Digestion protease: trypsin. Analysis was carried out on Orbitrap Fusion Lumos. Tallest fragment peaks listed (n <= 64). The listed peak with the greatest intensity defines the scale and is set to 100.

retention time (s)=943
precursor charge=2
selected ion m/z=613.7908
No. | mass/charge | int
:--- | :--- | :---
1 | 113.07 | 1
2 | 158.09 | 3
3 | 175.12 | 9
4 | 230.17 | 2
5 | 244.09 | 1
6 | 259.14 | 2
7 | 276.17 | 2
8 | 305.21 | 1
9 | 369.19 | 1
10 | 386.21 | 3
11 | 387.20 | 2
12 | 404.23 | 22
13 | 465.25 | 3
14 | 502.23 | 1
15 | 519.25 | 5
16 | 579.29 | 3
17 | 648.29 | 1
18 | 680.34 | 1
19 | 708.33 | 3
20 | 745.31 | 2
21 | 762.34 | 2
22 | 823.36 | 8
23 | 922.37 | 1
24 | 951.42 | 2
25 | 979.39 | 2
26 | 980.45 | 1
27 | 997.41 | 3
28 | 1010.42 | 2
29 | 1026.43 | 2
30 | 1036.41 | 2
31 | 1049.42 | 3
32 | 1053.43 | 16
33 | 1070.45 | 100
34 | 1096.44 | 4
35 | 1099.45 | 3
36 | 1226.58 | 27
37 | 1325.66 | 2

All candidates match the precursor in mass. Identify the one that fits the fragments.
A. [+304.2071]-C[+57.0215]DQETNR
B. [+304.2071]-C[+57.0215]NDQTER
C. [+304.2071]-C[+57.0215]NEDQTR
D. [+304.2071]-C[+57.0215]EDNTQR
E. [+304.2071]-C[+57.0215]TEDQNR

Answer: C ([+304.2071]-C[+57.0215]NEDQTR). Matches (b and y ions) = 5 for A, 5 for B, 11 for C, 5 for D and 3 for E.

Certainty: 99%
What each peak is: y1-NH3 = 158.09, y1 = 175.12, y2-NH3 = 259.14, y2 = 276.17, cleaved tag = 305.21, y3-H2O = 386.21, y3-NH3 = 387.20, y3 = 404.23, b1 = 465.25, y4-NH3 = 502.23, y4 = 519.25, b2 = 579.29, y5 = 648.29, a3 = 680.34, b3 = 708.33, y6-NH3 = 745.31, y6 = 762.34, b4 = 823.36, b5 = 951.42, precursor = 1226.58